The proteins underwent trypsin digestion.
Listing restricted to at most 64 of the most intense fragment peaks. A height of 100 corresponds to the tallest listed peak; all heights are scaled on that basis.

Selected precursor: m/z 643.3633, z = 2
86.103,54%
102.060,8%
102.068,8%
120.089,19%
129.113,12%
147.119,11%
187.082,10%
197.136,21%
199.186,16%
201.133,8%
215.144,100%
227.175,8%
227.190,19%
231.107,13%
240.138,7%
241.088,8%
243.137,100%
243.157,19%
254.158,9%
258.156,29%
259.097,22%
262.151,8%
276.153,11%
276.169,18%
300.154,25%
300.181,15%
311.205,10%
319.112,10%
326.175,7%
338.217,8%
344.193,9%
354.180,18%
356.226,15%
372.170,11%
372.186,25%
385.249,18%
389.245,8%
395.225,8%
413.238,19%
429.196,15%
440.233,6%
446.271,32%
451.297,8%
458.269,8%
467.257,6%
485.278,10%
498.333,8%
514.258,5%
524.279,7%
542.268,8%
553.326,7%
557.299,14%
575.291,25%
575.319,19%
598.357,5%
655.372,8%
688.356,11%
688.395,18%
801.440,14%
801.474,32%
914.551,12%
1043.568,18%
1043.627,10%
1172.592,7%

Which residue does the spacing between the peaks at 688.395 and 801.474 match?
Taking the difference yields 113.079, in agreement with leucine or isoleucine (L/I), residue mass 113.084.

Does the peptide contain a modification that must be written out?
No modification to report.

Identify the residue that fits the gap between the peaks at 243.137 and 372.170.
A residue mass of 129.043, that of glutamate (E), matches the observed gap of 129.033.

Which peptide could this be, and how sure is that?
LEEILIEGIEK
Reliability: 0.99

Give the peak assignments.
- 147.119: y1
- 276.153: y2
- 389.245: y3
- 446.271: y4
- 575.291: y5
- 688.395: y6
- 801.474: y7
- 914.551: y8
- 1043.627: y9
- 243.137: b2
- 372.170: b3
- 485.278: b4
- 598.357: b5
- 258.156: y2-H2O
- 557.299: y5-H2O
- 354.180: b3-H2O
- 467.257: b4-H2O
- 215.144: a2
- 344.193: a3
- 300.154: int(IEG)
- 338.217: int(EIL-H2O)
- 356.226: int(EIL)
- 372.186: int(EEI)
- 413.238: int(LIEG)
- 429.196: int(EGIE)

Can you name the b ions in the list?
b2, b3, b4 and b5.

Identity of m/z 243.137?
The ion at m/z 243.137 is b2, corresponding to the first 2 residues (LE), charge 1+.